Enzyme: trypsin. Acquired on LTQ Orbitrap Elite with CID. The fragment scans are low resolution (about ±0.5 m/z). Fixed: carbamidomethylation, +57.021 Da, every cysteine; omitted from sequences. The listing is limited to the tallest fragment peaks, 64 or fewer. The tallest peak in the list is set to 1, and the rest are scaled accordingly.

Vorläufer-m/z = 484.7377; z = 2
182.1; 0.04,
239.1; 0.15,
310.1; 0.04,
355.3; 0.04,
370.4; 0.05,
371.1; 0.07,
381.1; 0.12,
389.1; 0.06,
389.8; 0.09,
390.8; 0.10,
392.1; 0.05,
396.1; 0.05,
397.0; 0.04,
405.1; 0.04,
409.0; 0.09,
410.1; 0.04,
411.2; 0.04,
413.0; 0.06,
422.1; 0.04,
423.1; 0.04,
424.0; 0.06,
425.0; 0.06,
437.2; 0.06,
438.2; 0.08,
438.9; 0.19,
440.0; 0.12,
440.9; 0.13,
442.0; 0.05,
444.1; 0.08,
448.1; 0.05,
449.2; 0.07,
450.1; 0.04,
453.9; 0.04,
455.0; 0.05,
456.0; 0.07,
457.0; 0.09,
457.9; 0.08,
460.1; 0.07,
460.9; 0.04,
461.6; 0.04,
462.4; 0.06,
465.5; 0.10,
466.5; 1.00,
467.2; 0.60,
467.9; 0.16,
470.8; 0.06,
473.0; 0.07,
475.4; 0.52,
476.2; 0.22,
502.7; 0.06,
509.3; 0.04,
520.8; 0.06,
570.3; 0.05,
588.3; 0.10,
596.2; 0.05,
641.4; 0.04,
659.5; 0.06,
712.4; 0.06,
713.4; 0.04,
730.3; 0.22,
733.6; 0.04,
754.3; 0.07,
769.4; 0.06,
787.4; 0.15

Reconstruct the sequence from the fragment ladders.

Converting the precursor at m/z 484.7377 (2+) to neutral mass gives 967.461 Da.

Beginning at water plus a proton (19.018), read the y ions from the C-terminus:
y1 182.1: +163.1 = Y
y2 239.1: +57.0 = G
y3 310.1: +71.0 = A
y4 381.1: +71.0 = A
y5 509.3: +128.2 = K/Q
y6 596.2: +86.9 = S
y8 754.3: +158.1 = tentatively A + S, or G + T, order unknown
Mass difference, last y ion to MH+: 214.2 = tentatively D + V, or L/I + T, order unknown

From a start of one proton (1.007), the b ions read from the N-terminal end:
b(n) 460.1: +459.1 = an unresolved gap
b(n) 588.3: +128.2 = K/Q
b(n) 730.3: +142.0 = a mass that would fit A + A
b(n) 787.4: +57.1 = G
Last b -> MH+ - H2O (whole peptide): 163.1 = Y

Partial sequence: [gap 214.2][gap 158.1]S(K/Q)AAGY.

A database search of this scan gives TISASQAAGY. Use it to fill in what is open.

214.2: TI, 214.132 by calculation
158.1: SA, 158.069 by calculation
Peptide mass: 967.461 Da (calculated).

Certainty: 0.99
Annotated peaks:
475.4  precursor-H2O(2+)
730.3  b8
787.4  b9
239.1  y2
381.1  y4
588.3  b6
460.1  b5
754.3  y8
769.4  b9-H2O
570.3  b6-H2O
596.2  y6
509.3  y5
641.4  b7-H2O
182.1  y1
310.1  y3